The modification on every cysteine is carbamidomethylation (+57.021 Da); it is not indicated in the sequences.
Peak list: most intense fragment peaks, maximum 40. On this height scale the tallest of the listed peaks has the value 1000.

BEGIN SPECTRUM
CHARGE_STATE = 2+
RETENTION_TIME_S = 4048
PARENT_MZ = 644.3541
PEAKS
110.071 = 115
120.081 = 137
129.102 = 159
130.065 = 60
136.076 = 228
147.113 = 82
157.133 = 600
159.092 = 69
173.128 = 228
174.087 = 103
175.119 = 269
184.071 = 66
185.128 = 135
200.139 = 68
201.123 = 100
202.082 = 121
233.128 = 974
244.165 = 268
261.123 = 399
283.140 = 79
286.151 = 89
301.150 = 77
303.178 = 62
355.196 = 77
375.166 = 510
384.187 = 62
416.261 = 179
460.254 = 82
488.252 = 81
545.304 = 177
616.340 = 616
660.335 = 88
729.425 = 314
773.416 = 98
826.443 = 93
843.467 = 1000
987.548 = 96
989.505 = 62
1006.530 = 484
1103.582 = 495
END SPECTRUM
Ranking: {"ALPYNLAELQR": "99%"}
Modified residues: none | Theoretical neutral mass: 1286.6983 Da | Error: -3.6 ppm | Protein match: Electrogenic aspartate/glutamate antiporter SLC25A12, mitochondrial (SLC25A12, O75746) | Protein's organism: Homo sapiens
Ions assigned:
175.12 → y1
303.18 → y2
416.26 → y3
545.30 → y4
616.34 → y5
729.43 → y6
843.47 → y7
1006.53 → y8
1103.58 → y9
185.13 → b2
286.15 → y2-NH3
826.44 → y7-NH3
989.51 → y8-NH3
157.13 → a2
233.13 → int. PY-CO
261.12 → int. PY
375.17 → int. PYN
488.25 → int. LPYN
136.08 → Y immonium

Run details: The sample was sourced from Homo sapiens. Sample details: clinical group: histologically normal; time: adult; material: heart; extract: basic reversed-phase peptide fractionation; method: basic reversed-phase fractionation, LTQ Orbitrap Elite; fraction: 20. Fragmentation method: HCD.